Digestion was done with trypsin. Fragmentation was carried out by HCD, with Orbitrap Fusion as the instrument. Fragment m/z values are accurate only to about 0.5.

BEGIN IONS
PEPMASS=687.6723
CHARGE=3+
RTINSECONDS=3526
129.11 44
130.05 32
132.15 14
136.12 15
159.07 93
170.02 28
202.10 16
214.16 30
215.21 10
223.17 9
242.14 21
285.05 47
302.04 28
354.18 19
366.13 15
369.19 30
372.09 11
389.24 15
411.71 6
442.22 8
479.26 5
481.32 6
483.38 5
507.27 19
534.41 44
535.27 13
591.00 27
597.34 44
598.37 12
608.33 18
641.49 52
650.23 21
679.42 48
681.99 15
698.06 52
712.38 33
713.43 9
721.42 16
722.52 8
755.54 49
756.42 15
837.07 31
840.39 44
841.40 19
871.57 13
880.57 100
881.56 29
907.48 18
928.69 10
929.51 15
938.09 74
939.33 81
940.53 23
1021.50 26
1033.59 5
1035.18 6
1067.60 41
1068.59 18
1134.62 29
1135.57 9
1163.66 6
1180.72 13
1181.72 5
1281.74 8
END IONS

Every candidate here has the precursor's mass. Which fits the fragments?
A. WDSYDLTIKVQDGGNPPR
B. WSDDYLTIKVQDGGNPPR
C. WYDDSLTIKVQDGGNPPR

Best fit: A
Series b and y, matched ions: 22 for A, 19 for B and 17 for C.

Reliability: confident, 99%
Fragment annotation: [(369.19, "y3"), (483.38, "y4"), (242.14, "y4++"), (597.34, "y6"), (712.38, "y7"), (840.39, "y8"), (939.33, "y9"), (1067.60, "y10"), (534.41, "y10++"), (1180.72, "y11"), (591.00, "y11++"), (1281.74, "y12"), (641.49, "y12++"), (698.06, "y13++"), (755.54, "y14++"), (837.07, "y15++"), (880.57, "y16++"), (938.09, "y17++"), (302.04, "b2"), (389.24, "b3"), (411.71, "y8-H2O++"), (1163.66, "y11-NH3"), (871.57, "y16-H2O++"), (681.99, "precursor-H2O+++"), (136.12, "immonium Y"), (159.07, "immonium W"), (598.37, "y6 M+1"), (713.43, "y7 M+1"), (841.40, "y8 M+1"), (1068.59, "y10 M+1"), (1181.72, "y11 M+1")]